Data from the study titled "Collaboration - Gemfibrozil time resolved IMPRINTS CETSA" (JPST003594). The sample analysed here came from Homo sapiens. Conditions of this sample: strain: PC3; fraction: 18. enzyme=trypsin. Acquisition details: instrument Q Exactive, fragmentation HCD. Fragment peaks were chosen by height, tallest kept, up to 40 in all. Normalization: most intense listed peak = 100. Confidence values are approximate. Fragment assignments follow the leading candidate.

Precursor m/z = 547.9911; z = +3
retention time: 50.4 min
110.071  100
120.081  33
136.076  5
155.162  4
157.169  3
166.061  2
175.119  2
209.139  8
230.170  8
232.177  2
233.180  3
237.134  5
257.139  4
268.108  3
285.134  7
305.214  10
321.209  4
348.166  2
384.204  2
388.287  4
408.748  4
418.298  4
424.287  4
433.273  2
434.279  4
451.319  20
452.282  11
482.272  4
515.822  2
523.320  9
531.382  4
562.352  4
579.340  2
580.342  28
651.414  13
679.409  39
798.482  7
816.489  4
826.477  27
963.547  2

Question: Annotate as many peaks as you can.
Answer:
451.319 → y_1
816.489 → y_4
408.748 → y_4++
452.282 → b_1
523.320 → b_2
580.342 → b_3
679.409 → b_4
826.477 → b_5
482.272 → b_6++
562.352 → y_2-H2O
798.482 → y_4-H2O
424.287 → a_1
651.414 → a_4
209.139 → int. HV-CO
237.134 → int. HV
257.139 → int. FH-CO
285.134 → int. FH
384.204 → int. VFH
110.071 → immonium H
120.081 → immonium F
305.214 → whole tag

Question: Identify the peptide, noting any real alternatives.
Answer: {"(tmtpro)-FAGVFHVEK(tmtpro)": "99%"}

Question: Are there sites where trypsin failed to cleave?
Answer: No missed sites.

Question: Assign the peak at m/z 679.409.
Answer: The peak at m/z 679.409 belongs to b_4, i.e. the first 4 residues (FAGV), charge 1+.